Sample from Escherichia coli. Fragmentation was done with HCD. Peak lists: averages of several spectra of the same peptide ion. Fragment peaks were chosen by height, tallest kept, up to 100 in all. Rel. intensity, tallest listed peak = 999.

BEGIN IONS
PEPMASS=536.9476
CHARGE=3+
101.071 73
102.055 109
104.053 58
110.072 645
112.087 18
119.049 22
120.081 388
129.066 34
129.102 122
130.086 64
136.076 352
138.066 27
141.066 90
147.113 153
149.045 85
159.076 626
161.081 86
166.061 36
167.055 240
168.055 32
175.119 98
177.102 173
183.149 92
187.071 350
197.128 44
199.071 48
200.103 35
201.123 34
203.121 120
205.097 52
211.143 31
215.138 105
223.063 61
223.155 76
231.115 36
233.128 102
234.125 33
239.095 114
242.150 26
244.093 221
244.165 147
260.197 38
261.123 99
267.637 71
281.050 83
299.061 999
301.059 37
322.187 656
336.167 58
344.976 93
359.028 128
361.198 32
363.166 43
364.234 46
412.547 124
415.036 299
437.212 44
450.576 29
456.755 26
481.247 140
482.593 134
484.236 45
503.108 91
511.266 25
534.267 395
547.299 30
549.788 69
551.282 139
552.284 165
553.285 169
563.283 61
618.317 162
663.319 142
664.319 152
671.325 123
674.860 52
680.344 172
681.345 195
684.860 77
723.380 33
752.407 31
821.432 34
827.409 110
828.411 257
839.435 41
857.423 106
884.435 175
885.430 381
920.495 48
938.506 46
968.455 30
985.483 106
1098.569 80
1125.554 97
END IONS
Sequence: YPLHLQSVHPDFR
Confidence in the match: 99%
Formula: C75H109N21O19
Calculated mass: 1607.8209 Da
Backbone bonds with an ion: 12 of 12
Species: Escherichia coli
Ions assigned:
mz,ion
101.071,Q immonium
110.072,H immonium
112.087,R-NH3 immonium
120.081,F immonium
136.076,Y immonium
175.119,y_1
233.128,a_2
261.123,b_2
267.637,y_4++
322.187,y_2
336.167,y_5++
364.234,int LHL
412.547,y_10+++
437.212,y_3
482.593,y_12+++
484.236,y_8-H2O++
511.266,b_4
534.267,y_4
549.788,y_9++
618.317,y_10++
671.325,y_5
674.860,y_11++
723.380,y_12++
752.407,b_6
821.432,b_7-H2O
839.435,b_7
857.423,y_7
920.495,b_8-H2O
938.506,b_8
968.455,y_8-NH3
985.483,y_8
1098.569,y_9